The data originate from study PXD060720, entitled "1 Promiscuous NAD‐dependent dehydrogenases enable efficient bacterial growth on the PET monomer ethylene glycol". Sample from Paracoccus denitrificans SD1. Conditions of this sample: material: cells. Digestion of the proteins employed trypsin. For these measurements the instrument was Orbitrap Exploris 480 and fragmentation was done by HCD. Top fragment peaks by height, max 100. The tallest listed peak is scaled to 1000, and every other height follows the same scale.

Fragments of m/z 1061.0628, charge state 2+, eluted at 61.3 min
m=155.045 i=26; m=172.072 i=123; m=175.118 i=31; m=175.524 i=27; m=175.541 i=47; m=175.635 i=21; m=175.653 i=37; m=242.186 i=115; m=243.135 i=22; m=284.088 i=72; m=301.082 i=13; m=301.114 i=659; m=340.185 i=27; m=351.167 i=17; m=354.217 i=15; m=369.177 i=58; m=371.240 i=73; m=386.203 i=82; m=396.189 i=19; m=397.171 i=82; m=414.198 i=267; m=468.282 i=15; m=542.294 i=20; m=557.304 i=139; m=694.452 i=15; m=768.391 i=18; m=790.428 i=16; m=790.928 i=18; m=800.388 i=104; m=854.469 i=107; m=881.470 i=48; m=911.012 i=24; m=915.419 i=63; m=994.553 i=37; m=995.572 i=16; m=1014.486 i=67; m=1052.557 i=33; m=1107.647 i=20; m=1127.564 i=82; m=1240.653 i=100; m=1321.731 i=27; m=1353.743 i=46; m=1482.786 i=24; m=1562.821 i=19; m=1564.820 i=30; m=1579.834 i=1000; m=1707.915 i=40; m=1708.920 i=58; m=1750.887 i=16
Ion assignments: {"175.118": "y(1)", "371.240": "y(3)", "557.304": "y(5)", "800.388": "y(7)", "915.419": "y(8)", "1014.486": "y(9)", "1127.564": "y(10)", "1240.653": "y(11)", "1353.743": "y(12)", "1482.786": "y(13)", "1579.834": "y(14)", "790.428": "y(14)^2", "1707.915": "y(15)", "854.469": "y(15)^2", "911.012": "y(16)^2", "172.072": "b(2)", "301.114": "b(3)", "414.198": "b(4)", "542.294": "b(5)", "768.391": "b(7)", "881.470": "b(8)", "994.553": "b(9)", "1107.647": "b(10)", "1321.731": "b(12)", "1564.820": "b(14)", "1750.887": "b(16)", "354.217": "y(3)-17", "1562.821": "y(14)-17", "155.045": "b(2)-17", "284.088": "b(3)-17", "396.189": "b(4)-18", "397.171": "b(4)-17", "386.203": "a(4)", "1052.557": "precursor-17^2", "242.186": "int LK", "243.135": "int EL", "340.185": "int PEI", "468.282": "int ELKP", "790.928": "y(14)^2 13C", "1708.920": "y(15) 13C"}
Shortlist:
1) GNELKPEIIIVDQDGEPVR (99%)
Mods: none | Matched intensity: 94% | Bond coverage: 14 of 18 | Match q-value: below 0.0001 | Protein: DNA-directed RNA polymerase subunit beta' (rpoC, A1B017) | Observed mass: 2120.111 Da | Order taken from the database: G1-N2, Q13-D14, G15-E16, P17-V18